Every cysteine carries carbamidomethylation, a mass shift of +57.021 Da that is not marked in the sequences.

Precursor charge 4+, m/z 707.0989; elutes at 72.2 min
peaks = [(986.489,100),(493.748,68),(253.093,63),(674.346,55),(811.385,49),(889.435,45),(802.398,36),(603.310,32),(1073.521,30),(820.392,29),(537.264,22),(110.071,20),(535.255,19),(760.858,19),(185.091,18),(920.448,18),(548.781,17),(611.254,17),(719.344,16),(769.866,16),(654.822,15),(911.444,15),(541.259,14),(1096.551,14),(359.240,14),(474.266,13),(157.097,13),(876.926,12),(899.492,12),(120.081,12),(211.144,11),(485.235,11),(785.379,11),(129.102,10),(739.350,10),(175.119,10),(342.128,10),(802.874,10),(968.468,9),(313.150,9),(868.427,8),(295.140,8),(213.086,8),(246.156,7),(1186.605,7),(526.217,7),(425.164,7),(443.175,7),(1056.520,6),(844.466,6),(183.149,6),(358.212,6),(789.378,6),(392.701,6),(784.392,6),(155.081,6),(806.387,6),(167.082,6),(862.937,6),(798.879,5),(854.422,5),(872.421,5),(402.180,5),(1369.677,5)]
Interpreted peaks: 175.119 [y1+]; 246.156 [y2+]; 359.240 [y3+]; 474.266 [y4+]; 603.310 [y5+]; 674.346 [y6+]; 802.398 [y7+]; 889.435 [y8+]; 986.489 [y9+]; 493.748 [y9++]; 1073.521 [y10+]; 537.264 [y10++]; 1186.605 [y11+]; 253.093 [b2+]; 611.254 [b5+]; 739.350 [b6+]; 1096.551 [b9+]; 548.781 [b9++]; 654.822 [b11++]; 719.344 [b12++]; 769.866 [b13++]; 820.392 [b14++]; 876.926 [b15++]; 920.448 [b16++]; 784.392 [y7-H2O+]; 785.379 [y7-NH3+]; 392.701 [y7-H2O++]; 485.235 [y9-NH3++]; 760.858 [b13-H2O++]; 811.385 [b14-H2O++]; 868.427 [b15-NH3++]; 911.444 [b16-H2O++]; 157.097 [internal SP-CO]; 167.082 [internal SP-H2O]; 183.149 [internal PL-CO]; 185.091 [internal SP]; 211.144 [internal PL]; 213.086 [internal DP]; 295.140 [internal PSQ-H2O]; 313.150 [internal PSQ]; 342.128 [internal PDE]; 358.212 [internal PLF]; 443.175 [internal PDET]; 110.071 [Imm-H]; 120.081 [Imm-F]
Shortlist: {"HDPNFKPLFPDETTLSPSQAEDLAR": 0.99}
Formula: C125H189N33O42
Error: -0.1 ppm
Intensity explained: 86%
Bond coverage: 18 of 24
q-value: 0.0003
Measured neutral mass: 2824.366 Da
Residues whose order the peaks leave open: H1-D2, P3-F5, P7-F9, P10-D11

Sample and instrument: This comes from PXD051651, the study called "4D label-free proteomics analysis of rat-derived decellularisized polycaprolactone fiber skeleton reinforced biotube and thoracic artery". Organism of origin: Rattus norvegicus. Sample conditions: material: decellularized polycaprolactone fiber reinforced biotube. Enzyme: trypsin. The instrument in this experiment was Orbitrap Fusion; ions were fragmented by HCD.